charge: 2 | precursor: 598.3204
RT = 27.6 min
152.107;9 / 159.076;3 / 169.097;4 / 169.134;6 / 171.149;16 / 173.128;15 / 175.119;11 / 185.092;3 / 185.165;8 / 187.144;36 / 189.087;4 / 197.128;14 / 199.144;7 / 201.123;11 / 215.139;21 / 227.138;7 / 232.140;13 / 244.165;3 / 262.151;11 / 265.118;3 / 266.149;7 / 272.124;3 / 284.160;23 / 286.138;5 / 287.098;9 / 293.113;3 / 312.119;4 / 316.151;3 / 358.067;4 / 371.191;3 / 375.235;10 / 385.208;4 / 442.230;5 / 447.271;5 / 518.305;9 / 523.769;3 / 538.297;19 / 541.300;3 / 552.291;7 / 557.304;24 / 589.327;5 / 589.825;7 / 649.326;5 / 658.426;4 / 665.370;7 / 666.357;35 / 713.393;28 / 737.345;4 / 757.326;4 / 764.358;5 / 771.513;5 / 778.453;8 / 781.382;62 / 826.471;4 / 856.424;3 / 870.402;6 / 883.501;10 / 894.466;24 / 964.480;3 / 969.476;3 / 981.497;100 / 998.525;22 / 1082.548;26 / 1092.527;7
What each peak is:
175.119: y1 +R
262.151: y2 +S
375.235: y3 +I
538.297: y4 +Y
666.357: y5 +Q
781.382: y6 +D
894.466: y7 +L
981.497: y8 +S
1082.548: y9 +T
215.139: b2 +LT
649.326: y5-NH3
764.358: y6-NH3
964.480: y8-NH3
197.128: b2-H2O
284.160: b3-H2O
187.144: a2
173.128: SL-CO internal
189.087: TS internal
201.123: SL internal
316.151: SLD internal
Call: LTSLDQYISR, probability 0.99
Mods: none
Calculated mass: 1194.6245 Da
Precursor error: +1.5 ppm
Share of listed intensity explained: 59%
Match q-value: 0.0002
Another precursor seems to contribute: VVDGLGVPIDGR (2+, m/z 598.84): b2 199.144, y2 232.140, b4 371.191, b6 541.300, y5 557.304, y7 713.393, y9 883.501, y10 998.525

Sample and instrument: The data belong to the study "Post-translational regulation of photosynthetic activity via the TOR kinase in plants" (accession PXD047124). The sample material stems from Nicotiana benthamiana. The sample: material: leaf; treatment: biotin labelling; time: 2 h; extract: streptavidin enrichment of biotinylated proteins. Peptides were generated by digestion with trypsin. Setup: Q Exactive, HCD.